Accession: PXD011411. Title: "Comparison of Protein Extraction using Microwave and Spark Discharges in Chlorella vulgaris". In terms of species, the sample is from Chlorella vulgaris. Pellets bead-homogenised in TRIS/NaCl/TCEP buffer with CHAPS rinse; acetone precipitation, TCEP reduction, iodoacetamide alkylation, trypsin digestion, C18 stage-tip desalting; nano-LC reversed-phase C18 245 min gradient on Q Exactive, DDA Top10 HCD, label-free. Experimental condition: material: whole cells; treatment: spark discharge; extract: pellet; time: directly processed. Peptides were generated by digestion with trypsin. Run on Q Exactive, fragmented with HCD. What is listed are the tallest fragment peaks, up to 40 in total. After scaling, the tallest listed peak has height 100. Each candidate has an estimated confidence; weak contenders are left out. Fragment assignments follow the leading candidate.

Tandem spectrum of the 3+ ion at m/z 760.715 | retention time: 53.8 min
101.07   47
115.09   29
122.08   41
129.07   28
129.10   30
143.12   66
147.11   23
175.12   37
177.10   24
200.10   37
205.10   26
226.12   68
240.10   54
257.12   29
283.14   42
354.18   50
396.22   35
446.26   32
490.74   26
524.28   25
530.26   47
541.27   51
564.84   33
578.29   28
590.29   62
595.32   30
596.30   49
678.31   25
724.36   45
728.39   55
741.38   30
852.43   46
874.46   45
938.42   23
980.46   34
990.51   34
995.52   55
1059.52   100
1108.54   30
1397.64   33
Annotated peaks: 147.11 y1; 446.26 y4; 728.39 y7; 1059.52 y10; 530.26 y10²⁺; 596.30 b5; 724.36 b6; 852.43 b7; 1108.54 b9; 129.10 y1-H2O; 995.52 y10-CH4SO; 578.29 b5-H2O; 143.12 a1; 283.14 internal-PNA; 101.07 Imm-Q
Proposed peptide: (+57.02)-IPAEQQQQQLPSM(+15.99)PNAPTTK (0.30)
Observed mass: 2279.123 Da